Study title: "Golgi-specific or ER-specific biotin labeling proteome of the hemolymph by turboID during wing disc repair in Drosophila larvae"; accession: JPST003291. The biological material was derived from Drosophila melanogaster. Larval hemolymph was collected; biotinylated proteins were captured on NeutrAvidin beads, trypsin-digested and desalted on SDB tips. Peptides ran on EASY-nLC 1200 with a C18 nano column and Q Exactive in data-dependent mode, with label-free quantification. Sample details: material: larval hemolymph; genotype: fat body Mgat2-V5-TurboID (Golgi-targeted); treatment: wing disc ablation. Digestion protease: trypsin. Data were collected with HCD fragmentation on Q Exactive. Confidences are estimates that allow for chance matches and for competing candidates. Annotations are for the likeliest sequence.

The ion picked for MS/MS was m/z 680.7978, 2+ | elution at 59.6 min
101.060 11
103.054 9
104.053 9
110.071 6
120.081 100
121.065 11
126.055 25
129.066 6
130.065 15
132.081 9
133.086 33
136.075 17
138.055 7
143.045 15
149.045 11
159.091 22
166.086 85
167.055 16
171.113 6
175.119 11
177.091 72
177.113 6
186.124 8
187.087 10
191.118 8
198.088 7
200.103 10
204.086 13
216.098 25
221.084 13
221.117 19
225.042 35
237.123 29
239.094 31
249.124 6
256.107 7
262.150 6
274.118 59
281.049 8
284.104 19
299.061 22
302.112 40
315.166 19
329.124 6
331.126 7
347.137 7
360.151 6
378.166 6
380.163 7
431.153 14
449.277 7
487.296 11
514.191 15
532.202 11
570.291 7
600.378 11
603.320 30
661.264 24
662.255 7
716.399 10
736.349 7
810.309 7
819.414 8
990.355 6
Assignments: 166.086 = y1, 237.123 = y2, 302.112 = b2, 431.153 = b3, 532.202 = b4, 810.309 = b6, 284.104 = b2-H2O, 514.191 = b4-H2O, 661.264 = b5-H2O, 274.118 = a2, 315.166 = internal-TNV, 329.124 = internal-MTN-H2O, 347.137 = internal-MTN, 360.151 = internal-ETF-H2O, 378.166 = internal-ETF, 380.163 = internal-TFM, 104.053 = imm M, 120.081 = imm F, 159.091 = imm W
Likeliest peptide: DWETFMTNVAF 0.99
Modifications: none; Calculated mass: 1359.5805 Da; Error: +0.4 ppm; Explained intensity: 44%; Bonds covered: 6 of 10; From protein: Larval serum protein 1 alpha chain (Lsp1alpha, P11995)